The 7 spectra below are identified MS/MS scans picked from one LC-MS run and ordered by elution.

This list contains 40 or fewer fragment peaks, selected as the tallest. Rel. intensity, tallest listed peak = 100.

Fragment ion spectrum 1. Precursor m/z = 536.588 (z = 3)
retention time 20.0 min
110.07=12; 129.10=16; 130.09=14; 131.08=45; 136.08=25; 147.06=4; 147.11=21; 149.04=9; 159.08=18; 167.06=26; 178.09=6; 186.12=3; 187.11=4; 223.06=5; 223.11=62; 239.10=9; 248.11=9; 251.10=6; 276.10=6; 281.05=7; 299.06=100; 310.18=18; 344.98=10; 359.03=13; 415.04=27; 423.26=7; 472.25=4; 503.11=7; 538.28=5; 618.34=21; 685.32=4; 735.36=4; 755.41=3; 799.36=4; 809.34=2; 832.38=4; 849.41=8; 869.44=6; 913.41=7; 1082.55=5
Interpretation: SYTC[+71.0371]NVNHPATTTK (probable, 90%)
Annotated peaks: 223.11 a2; 136.08 imm Y; 618.34 y6; 147.11 y1; 129.10 y1-H2O; 130.09 y1-NH3; 110.07 imm H; 869.44 y8; 251.10 b2; 1082.55 y10; 755.41 y7

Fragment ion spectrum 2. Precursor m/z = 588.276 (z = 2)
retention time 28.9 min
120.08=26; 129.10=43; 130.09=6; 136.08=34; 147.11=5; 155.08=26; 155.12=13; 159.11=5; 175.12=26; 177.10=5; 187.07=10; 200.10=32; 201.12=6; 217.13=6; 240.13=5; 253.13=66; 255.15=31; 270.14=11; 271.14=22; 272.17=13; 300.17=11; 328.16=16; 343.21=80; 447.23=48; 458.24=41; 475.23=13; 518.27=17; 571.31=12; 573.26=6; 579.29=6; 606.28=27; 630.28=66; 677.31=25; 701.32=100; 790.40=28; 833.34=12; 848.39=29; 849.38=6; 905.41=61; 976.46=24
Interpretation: QAAGEWETQR (probable, 90%)
Theoretical neutral mass: 1174.5367 Da
Explained intensity: 28%
Annotated peaks: 253.13 b3-H2O; 905.41 y7; 200.10 b2; 848.39 y6; 175.12 y1; 976.46 y8; 271.14 b3; 328.16 b4; 300.17 a4

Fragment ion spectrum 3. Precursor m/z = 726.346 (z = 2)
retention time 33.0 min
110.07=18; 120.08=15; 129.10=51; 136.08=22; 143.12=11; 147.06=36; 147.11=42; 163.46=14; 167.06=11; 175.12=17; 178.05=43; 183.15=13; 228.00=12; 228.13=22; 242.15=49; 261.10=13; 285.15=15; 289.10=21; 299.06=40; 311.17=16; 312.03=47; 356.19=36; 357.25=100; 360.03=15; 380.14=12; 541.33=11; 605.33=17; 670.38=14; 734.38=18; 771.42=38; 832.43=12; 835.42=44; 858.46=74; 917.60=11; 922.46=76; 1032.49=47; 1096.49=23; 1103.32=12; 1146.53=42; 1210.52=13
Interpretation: AGLNC[+71.0371]STETM[+15.9949]PIK (probable, 90%)
From protein: Eukaryotic translation initiation factor 2 subunit 1 (EIF2S1, P20460)
Annotated peaks: 357.25 y3; 922.46 y8; 129.10 y1-H2O; 242.15 b3; 1032.49 y9-CH4SO; 835.42 y7; 147.11 y1; 771.42 y7-CH4SO; 356.19 b4; 1096.49 y9; 734.38 y6; 605.33 y5; 285.15 int GLN; 670.38 y6-CH4SO; 1210.52 y10; 541.33 y5-CH4SO

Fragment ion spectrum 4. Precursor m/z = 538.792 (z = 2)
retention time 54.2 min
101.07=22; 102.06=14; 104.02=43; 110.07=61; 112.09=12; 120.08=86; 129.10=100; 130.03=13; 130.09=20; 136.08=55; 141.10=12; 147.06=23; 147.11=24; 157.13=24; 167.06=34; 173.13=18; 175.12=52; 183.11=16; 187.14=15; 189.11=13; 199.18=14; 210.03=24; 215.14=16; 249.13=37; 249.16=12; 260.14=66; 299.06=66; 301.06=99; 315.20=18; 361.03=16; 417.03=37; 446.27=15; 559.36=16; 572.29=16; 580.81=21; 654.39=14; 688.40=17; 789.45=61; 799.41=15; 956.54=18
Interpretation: C[+71.0371]LTEILASR (probable, 90%)
Annotated peaks: 260.14 a2; 789.45 y7; 175.12 y1; 147.06 a1; 688.40 y6; 559.36 y5; 446.27 y4; 102.06 imm E; 112.09 imm R-NH3

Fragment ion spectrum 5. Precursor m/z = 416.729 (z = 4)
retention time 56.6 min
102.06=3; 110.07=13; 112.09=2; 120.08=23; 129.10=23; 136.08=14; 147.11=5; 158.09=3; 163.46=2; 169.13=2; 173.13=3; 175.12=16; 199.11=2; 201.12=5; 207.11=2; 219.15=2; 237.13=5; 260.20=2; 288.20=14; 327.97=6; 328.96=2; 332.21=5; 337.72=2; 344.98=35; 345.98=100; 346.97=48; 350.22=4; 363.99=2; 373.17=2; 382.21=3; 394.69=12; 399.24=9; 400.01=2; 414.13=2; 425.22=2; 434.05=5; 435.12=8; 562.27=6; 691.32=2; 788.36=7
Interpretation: HVLLGTVGVPEHSYR (confident, 99%)
Theoretical neutral mass: 1662.8842 Da
Explained intensity: 23%
Annotated peaks: 175.12 y1; 136.08 imm Y; 110.07 imm H; 394.69 y6^2; 788.36 y6; 562.27 y4; 332.21 b3-H2O; 237.13 b2; 350.22 b3; 158.09 y1-NH3; 102.06 imm E; 425.22 y3; 691.32 y5; 112.09 imm R-NH3

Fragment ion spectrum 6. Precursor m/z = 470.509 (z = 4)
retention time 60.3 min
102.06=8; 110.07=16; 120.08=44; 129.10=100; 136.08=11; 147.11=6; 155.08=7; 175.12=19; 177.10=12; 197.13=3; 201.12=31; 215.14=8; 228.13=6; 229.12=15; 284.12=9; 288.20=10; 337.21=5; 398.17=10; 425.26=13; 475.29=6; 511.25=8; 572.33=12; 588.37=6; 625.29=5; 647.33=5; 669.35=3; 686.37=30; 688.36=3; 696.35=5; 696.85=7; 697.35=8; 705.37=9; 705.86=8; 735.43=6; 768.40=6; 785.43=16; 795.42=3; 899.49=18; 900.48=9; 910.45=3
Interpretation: VELKPGENLNVNFHLR (confident, 99%)
Theoretical neutral mass: 1878.0112 Da
Explained intensity: 61%
Annotated peaks: 120.08 imm F; 201.12 a2; 686.37 y5; 175.12 y1; 899.49 y7; 110.07 imm H; 785.43 y6; 229.12 b2; 425.26 y3; 572.33 y4; 288.20 y2; 398.17 int PGEN; 705.37 y12^2; 284.12 int PGE; 697.35 y12-NH3^2 isotope; 102.06 imm E; 511.25 int PGENL; 155.08 int PG; 696.85 y12-NH3^2; 228.13 int NL; 696.35 y12-H2O^2; 625.29 int PGENLN; 669.35 y5-NH3

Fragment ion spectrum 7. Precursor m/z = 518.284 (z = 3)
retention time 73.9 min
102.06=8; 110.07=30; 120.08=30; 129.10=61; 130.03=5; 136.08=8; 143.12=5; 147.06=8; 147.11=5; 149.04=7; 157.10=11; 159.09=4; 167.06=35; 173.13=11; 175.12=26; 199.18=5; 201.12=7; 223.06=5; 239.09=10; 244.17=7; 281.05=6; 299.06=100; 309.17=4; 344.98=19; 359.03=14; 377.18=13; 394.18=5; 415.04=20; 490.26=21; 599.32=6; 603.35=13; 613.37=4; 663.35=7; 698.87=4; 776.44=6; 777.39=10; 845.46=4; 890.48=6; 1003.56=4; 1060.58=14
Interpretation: GVAGAHGLLC[+71.0371]LLSDR (probable, 90%)
Annotated peaks: 129.10 a2; 110.07 imm H; 175.12 y1; 490.26 y4; 1060.58 y9; 603.35 y5; 377.18 y3; 173.13 int LS-CO; 157.10 b2; 777.39 y6; 663.35 b8; 201.12 int LS; 599.32 y10^2; 890.48 y7; 776.44 b9; 1003.56 y8; 698.87 y13^2

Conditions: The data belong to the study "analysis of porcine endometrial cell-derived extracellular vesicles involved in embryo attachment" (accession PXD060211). Material from Sus scrofa domesticus was analysed. EVs isolated from serum-free conditioned medium of primary endometrial cells; proteins separated by 12.5% SDS-PAGE, in-gel trypsin digestion; nano-RP C18 LC (100 min gradient) on Q Exactive Plus, DDA; emPAI quantification. Recorded for this sample: strain: primary endometrial cells; material: extracellular vesicles from cell culture medium; medium: DMEM without fetal bovine serum. The peptides come from proteins digested with trypsin.